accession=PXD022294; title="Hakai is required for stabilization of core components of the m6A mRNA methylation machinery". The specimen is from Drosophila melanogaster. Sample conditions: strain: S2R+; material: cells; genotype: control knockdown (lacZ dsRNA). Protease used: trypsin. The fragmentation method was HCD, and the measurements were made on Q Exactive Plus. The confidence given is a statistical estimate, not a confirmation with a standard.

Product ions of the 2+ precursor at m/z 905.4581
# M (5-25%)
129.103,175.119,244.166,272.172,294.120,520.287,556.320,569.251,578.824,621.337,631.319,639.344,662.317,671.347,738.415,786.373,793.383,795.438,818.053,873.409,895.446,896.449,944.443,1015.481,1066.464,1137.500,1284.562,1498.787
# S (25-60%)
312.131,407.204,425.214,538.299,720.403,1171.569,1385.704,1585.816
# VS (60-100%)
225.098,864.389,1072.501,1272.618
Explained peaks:
y1: 175.119
y2: 272.172
y5: 556.320
y6: 671.347
y7: 786.373
y8: 873.409
y9: 944.443
y10: 1015.481
y11: 1072.501
y12: 1171.569
y13: 1272.618
y14: 1385.704
y15: 1498.787
y16: 1585.816
b2: 225.098
b3: 312.131
b4: 425.214
b5: 538.299
b6: 639.344
b7: 738.415
b8: 795.438
b3-H2O: 294.120
b4-H2O: 407.204
b5-H2O: 520.287
b6-H2O: 621.337
b7-H2O: 720.403
precursor-H2O^2: 896.449
Candidate: SHSILTVGAASDDNLGPR (confident, 99%)
PTMs: none
Chemical formula: C75H124N24O28
Intensity explained: 76%
Backbone bonds with an ion: 14 of 17
Source protein: Something that sticks like glue, isoform A (snama, Q9XZ21)
Residues: 903-920
Protein's organism: Drosophila melanogaster
Observed mass: 1808.902 Da